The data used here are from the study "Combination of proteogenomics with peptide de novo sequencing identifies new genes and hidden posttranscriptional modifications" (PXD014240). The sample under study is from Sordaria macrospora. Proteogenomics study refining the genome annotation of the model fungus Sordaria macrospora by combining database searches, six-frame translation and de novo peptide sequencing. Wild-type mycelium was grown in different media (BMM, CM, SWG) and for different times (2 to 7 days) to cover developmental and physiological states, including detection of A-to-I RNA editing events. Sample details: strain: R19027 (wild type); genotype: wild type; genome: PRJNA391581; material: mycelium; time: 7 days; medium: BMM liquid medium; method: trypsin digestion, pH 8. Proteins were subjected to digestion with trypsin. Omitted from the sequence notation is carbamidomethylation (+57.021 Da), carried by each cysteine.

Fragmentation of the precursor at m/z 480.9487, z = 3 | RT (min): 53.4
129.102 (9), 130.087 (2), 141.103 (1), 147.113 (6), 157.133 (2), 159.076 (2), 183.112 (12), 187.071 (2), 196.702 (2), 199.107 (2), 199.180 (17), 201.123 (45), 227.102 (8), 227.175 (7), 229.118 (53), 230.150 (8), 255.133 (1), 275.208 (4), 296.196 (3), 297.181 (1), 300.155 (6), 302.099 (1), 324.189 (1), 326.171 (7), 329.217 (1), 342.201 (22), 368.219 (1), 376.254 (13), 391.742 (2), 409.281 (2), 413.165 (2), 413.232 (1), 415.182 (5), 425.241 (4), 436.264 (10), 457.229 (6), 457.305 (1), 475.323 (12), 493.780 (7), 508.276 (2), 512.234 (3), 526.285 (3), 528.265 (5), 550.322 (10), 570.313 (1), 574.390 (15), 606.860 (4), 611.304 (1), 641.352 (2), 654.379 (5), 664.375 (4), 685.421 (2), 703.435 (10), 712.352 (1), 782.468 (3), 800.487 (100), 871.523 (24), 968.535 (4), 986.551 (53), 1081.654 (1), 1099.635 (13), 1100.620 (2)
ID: IDLLDAPEVVTKK
Chance of being right: 99%
Modifications: none | Molecular formula: C65H113N15O21 | Precursor error: +0.5 ppm | Intensity explained: 91% | Backbone bonds with an ion: 12 of 12 | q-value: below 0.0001 | Protein match: Tyrosine--tRNA ligase (SMACR_05150, A0A8S8ZM13) | Location: 251-263 | Taxon: Sordaria macrospora | Neutral mass: 1439.824 Da | Residues whose order the peaks leave open: none
Fragment ions: 147.113 y1, 275.208 y2, 376.254 y3, 475.323 y4, 574.390 y5, 703.435 y6, 800.487 y7, 871.523 y8, 436.264 y8++, 986.551 y9, 493.780 y9++, 1099.635 y10, 550.322 y10++, 606.860 y11++, 664.375 y12++, 229.118 b2, 342.201 b3, 570.313 b5, 641.352 b6, 129.102 y1-H2O, 130.087 y1-NH3, 685.421 y6-H2O, 391.742 y7-H2O++, 968.535 y9-H2O, 324.189 b3-H2O, 201.123 a2, 159.076 int(DA-CO), 187.071 int(DA), 199.107 int(PE-CO), 199.180 int(LL-CO), 227.102 int(PE), 227.175 int(LL), 230.150 int(TK), 300.155 int(LDA), 326.171 int(PEV), 329.217 int(VTK), 413.165 int(DAPE), 425.241 int(PEVV), 457.229 int(DLLD), 526.285 int(PEVVT), 654.379 int(PEVVTK)